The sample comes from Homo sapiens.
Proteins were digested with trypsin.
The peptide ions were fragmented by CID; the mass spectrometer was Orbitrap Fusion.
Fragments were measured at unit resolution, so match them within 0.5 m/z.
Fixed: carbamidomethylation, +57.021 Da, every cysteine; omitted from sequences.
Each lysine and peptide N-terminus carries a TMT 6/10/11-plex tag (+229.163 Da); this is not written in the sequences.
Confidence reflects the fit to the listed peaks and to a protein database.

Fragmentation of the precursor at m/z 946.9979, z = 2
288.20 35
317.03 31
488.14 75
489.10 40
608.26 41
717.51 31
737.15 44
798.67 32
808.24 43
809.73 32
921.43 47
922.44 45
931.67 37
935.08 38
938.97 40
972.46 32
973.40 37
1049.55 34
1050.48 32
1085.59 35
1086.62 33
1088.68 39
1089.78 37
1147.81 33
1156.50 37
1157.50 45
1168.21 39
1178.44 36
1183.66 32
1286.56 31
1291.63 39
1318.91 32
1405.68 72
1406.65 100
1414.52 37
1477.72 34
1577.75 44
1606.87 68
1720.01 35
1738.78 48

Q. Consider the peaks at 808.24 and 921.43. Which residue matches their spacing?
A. The gap is 113.19, which matches leucine or isoleucine (L/I), residue mass 113.08.

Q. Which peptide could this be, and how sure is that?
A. {"SYQEAIQQLDAELR": "99%"}

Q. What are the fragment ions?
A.
m/z 288.20: y2
m/z 317.03: b1
m/z 488.14: y4
m/z 608.26: b3
m/z 737.15: b4
m/z 808.24: b5
m/z 921.43: b6
m/z 972.46: y8
m/z 1049.55: b7
m/z 1085.59: y9
m/z 1156.50: y10
m/z 1405.68: b10

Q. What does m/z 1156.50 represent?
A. At m/z 1156.50 the ion is y10, which denotes the last 10 residues (AIQQLDAELR), charge 1+.